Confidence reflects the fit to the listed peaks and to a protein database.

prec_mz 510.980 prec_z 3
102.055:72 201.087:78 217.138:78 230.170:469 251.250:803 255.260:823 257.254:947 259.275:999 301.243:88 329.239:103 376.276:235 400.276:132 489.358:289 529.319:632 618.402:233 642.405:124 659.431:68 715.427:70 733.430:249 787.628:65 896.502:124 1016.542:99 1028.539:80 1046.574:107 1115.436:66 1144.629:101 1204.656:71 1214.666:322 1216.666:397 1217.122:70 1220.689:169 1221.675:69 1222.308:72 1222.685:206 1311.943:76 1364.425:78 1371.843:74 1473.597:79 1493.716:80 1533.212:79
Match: [TMT6plex]-VAELRDELK[TMT6plex] (prob. 0.99)
PTMs: a TMT 6/10/11-plex tag on the N-terminus and a TMT 6/10/11-plex tag on K9
Formula: C62[13C]8H121N15[15N]2O20
Theoretical neutral mass: 1529.9183 Da
Explained intensity: 31%
Taxon: Mytilus galloprovincialis
Neutral mass: 1529.918 Da
Annotated peaks:
ion	m/z
imm. E	102.055
tag ion	230.170
a(1)	301.243
b(1)	329.239
y(1)	376.276
b(2)	400.276
y(2)	489.358
b(3)	529.319
y(3)	618.402
b(4)	642.405
y(4)	733.430
b(6)-NH3	896.502

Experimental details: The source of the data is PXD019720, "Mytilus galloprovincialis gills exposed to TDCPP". Species: Mytilus galloprovincialis. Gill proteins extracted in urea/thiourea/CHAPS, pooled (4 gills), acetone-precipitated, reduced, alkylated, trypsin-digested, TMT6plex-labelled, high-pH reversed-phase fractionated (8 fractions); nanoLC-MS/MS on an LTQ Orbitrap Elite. The sample: run type: fraction series; material: gills; mixed conditions: control, solvent control (acetone) and TDCPP 10 µg/L at 7 and 28 days; extract: high pH reversed-phase peptide fraction; fraction: fraction 3. Digest: trypsin. The instrument was LTQ Orbitrap Elite.